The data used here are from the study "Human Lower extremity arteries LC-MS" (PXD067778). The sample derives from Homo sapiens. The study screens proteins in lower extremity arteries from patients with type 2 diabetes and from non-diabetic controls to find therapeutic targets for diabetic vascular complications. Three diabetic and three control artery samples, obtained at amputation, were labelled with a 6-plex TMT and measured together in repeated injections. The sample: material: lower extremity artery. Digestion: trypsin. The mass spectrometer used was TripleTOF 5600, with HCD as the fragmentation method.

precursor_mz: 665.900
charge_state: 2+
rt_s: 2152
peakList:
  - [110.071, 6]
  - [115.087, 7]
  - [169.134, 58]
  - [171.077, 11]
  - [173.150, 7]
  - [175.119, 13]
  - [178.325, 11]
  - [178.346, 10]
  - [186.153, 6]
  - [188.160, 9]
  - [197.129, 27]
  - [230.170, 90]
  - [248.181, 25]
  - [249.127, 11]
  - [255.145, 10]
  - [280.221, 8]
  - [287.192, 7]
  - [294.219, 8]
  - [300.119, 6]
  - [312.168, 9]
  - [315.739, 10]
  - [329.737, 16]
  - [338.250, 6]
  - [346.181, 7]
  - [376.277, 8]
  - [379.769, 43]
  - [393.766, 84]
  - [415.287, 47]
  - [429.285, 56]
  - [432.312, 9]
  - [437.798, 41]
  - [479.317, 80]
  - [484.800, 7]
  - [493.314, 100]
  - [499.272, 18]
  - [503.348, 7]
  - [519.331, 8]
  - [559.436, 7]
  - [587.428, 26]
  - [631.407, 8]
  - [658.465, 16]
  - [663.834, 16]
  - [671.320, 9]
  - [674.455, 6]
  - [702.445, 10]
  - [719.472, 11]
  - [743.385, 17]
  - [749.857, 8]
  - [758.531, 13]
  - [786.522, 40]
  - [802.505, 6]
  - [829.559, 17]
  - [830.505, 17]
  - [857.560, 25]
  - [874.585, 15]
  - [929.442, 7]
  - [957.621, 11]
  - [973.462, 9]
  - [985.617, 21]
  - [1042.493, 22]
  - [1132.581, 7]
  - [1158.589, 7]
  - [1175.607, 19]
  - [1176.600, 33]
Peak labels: y2 +VM = 249.127 | y3 +P = 346.181 | b1 +(tmt)-K(tmt) = 587.428 | b2 +A = 658.465 | b3 +Q = 786.522 | b4 +A = 857.560 | b4++ = 429.285 | b5 +Q = 985.617 | b5++ = 493.314 | b5-NH3++ = 484.800 | a1 = 559.436 | a3 = 758.531 | a5 = 957.621 | tag ion = 230.170
Candidate sequences:
#1 (tmt)-K(tmt)AQAQPVM, secure, 99%
Formula: C53[13C]8H105N13[15N]2O15S; Cleavages seen: 6 of 7; Protein match: ATP synthase peripheral stalk subunit b, mitochondrial (ATP5PB, P24539); Precursor neutral mass: 1329.785 Da; Stretches of unproven order: V7-M8